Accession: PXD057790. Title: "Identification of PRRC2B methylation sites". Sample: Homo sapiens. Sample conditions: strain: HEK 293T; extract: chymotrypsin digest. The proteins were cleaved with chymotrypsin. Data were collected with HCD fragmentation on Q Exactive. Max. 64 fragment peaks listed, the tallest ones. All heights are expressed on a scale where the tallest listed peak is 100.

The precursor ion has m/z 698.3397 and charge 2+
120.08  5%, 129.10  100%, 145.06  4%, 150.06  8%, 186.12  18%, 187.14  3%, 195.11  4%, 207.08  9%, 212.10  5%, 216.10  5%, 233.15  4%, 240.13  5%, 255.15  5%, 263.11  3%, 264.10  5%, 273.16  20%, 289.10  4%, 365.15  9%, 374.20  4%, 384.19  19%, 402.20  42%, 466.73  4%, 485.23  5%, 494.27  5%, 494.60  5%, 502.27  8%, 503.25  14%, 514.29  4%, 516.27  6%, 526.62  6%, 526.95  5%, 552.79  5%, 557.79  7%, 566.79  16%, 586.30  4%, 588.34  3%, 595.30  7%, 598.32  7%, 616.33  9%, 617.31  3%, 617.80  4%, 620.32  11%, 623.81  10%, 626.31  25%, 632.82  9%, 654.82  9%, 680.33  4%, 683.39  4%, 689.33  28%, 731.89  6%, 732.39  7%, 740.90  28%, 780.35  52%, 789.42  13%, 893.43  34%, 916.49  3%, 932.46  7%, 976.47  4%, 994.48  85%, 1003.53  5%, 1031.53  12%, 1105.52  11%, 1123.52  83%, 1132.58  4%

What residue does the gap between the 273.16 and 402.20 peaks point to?
The gap comes to 129.04. The residue that fits is glutamate (E), residue mass 129.04.

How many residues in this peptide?
13 amino acid residues.

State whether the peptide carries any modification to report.
Yes, modified as follows: carbamidomethylation on C7.

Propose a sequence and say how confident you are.
- SGKETIC(cam)RVTGGM | almost certain

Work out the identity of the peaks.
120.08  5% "unknown", 129.10  100% "unknown", 145.06  4% "b2", 150.06  8% "y1", 186.12  18% "internal GK", 187.14  3% "unknown", 195.11  4% "unknown", 207.08  9% "y2", 212.10  5% "unknown", 216.10  5% "internal TGG", 233.15  4% "unknown", 240.13  5% "unknown", 255.15  5% "b3-H2O", 263.11  3% "unknown", 264.10  5% "y3", 273.16  20% "b3", 289.10  4% "unknown", 365.15  9% "y4", 374.20  4% "a4", 384.19  19% "b4-H2O", 402.20  42% "b4", 466.73  4% "b8^2", 485.23  5% "b5-H2O", 494.27  5% "unknown", 494.60  5% "unknown", 502.27  8% "unknown", 503.25  14% "b5", 514.29  4% "unknown", 516.27  6% "b9^2", 526.62  6% "unknown", 526.95  5% "unknown", 552.79  5% "unknown", 557.79  7% "b10-H2O^2", 566.79  16% "b10^2", 586.30  4% "b11-H2O^2", 588.34  3% "a6", 595.30  7% "b11^2", 598.32  7% "b6-H2O", 616.33  9% "b6", 617.31  3% "y11-H2O^2", 617.80  4% "y11-NH3^2", 620.32  11% "y6", 623.81  10% "b12^2", 626.31  25% "y11^2", 632.82  9% "unknown", 654.82  9% "y12^2", 680.33  4% "unknown", 683.39  4% "unknown", 689.33  28% "p-H2O^2", 731.89  6% "unknown", 732.39  7% "unknown", 740.90  28% "unknown", 780.35  52% "y7", 789.42  13% "unknown", 893.43  34% "y8", 916.49  3% "unknown", 932.46  7% "b8", 976.47  4% "y9-H2O", 994.48  85% "y9", 1003.53  5% "a9", 1031.53  12% "b9", 1105.52  11% "y10-H2O", 1123.52  83% "y10", 1132.58  4% "b10"

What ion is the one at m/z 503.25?
m/z 503.25 corresponds to b5, i.e. the first 5 residues (SGKET), charge 1+.